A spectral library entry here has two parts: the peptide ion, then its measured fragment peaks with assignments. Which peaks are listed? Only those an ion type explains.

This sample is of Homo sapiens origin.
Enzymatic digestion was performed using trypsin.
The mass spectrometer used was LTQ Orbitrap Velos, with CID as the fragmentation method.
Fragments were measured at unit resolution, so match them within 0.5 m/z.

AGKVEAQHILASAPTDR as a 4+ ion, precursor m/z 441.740
peak 244.6 / 36 [y(4)^2]
peak 391.0 / 11 [y(3)]
peak 411.1 / 18 [b(8)^2]
peak 470.2 / 30 [y(13)^3 or y(4)-H2O]
peak 488.2 / 29 [y(4)]
peak 489.3 / 8 [y(4)+i]
peak 524.4 / 8 [b(10)^2]
peak 559.9 / 15 [b(11)^2]
peak 594.4 / 100 [b(12)-H2O^2]
peak 603.5 / 39 [b(12)^2]
peak 630.0 / 25 [b(13)-H2O^2]
peak 639.0 / 75 [b(13)^2]
P(correct): 0.98